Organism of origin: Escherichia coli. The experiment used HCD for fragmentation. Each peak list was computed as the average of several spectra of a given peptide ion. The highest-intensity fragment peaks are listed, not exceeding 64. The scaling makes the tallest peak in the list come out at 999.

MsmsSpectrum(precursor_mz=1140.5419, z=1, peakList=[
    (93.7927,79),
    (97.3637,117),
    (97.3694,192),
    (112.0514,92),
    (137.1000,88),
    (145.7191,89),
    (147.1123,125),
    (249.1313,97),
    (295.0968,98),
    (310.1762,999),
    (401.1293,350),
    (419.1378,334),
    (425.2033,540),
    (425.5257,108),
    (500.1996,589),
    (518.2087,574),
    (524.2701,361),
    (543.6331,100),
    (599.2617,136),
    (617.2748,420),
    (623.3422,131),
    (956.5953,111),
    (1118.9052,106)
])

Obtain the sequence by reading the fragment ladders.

From precursor m/z 1140.5419 and charge 1+, the neutral mass comes to 1139.535 Da.

y series, read from the C-terminus, starting from water plus a proton (19.018):
y1 147.1123: +128.0945 = K
y2 310.1762: +163.0639 = Y
y3 425.2033: +115.0271 = tentatively D
y4 524.2701: +99.0668 = V
y5 623.3422: +99.0721 = V
Spacing between the final y ion and MH+: 517.20 = a stretch that the mass alone does not identify

b series, read from the N-terminus, beginning at a proton (1.007):
b 419.1378: +418.1305 = a stretch that the mass alone does not identify
b 518.2087: +99.0709 = V
b 617.2748: +99.0661 = V

So far the sequence reads (418.1305 Da)VVV(115.0271 Da)YK, with masses in place of the unread parts.

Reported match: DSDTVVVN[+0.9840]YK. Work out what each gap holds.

418.1305 Da is DSDT, whose residues add up to 418.134.
115.0271 Da is N[+0.9840], whose residues add up to 115.027.
The whole peptide comes to 1139.535 Da, against 1139.535 measured.

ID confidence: 99%
Fragment ions:
mz,ion
147.1123,y1
310.1762,y2
419.1378,b4
425.2033,y3
500.1996,b5-H2O
518.2087,b5
524.2701,y4
599.2617,b6-H2O
617.2748,b6
623.3422,y5